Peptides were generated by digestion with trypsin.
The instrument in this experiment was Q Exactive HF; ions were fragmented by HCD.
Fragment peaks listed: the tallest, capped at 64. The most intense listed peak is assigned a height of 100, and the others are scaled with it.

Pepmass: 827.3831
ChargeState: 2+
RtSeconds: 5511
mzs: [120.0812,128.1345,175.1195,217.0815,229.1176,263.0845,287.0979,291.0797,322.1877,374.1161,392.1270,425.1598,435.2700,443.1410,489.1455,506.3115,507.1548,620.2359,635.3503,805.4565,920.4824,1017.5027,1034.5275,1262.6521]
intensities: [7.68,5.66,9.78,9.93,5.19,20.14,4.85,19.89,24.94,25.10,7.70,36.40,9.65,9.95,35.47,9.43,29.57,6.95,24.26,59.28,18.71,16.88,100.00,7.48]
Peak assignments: 175.1195: y1 +R | 322.1877: y2 +F | 435.2700: y3 +L | 506.3115: y4 +A | 635.3503: y5 +E | 805.4565: y7 +GI | 920.4824: y8 +D | 1034.5275: y9 +N | 291.0797: b2 +C(pyrocam)F | 392.1270: b3 +T | 507.1548: b4 +D | 620.2359: b5 +I | 1017.5027: y9-17 | 374.1161: b3-18 | 489.1455: b4-18 | 263.0845: a2 | 217.0815: int(TD) | 229.1176: int(DI) | 287.0979: int(NDG) | 120.0812: imm. F
Match: C(pyrocam)FTDINDGIEALFR - moderate, 75%
Measured neutral mass: 1652.752 Da